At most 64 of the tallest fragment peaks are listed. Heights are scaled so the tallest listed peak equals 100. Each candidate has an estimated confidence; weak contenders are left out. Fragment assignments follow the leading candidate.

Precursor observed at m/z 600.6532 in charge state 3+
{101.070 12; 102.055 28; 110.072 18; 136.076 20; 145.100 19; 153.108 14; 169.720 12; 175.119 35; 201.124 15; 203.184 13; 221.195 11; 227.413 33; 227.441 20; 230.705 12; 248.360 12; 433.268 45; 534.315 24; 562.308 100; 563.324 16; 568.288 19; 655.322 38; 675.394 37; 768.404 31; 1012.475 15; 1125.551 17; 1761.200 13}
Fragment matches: 101.070 -> Imm-Q; 102.055 -> Imm-E; 136.076 -> Imm-Y; 175.119 -> y_1; 201.124 -> internal LS; 433.268 -> b_1; 534.315 -> a_2; 562.308 -> b_2; 568.288 -> y_4; 655.322 -> y_5; 675.394 -> b_3; 768.404 -> y_6; 1012.475 -> y_8; 1125.551 -> y_9
Best candidate: [iTRAQ8plex]-QEIIEDLSYMVR
Confidence: secure, 99%
Modified residues: an iTRAQ 8-plex tag on the N-terminus; Matched intensity: 69%; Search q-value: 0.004; Residues the ladder does not order: E5-D6, Y9-V11

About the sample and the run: organism=Capra hircus. Conditions of this sample: strain: Anhui white goat; material: ovary; itraq mix: prepubertal and pubertal ovaries. The protease here was trypsin. Data acquired on Q Exactive HF.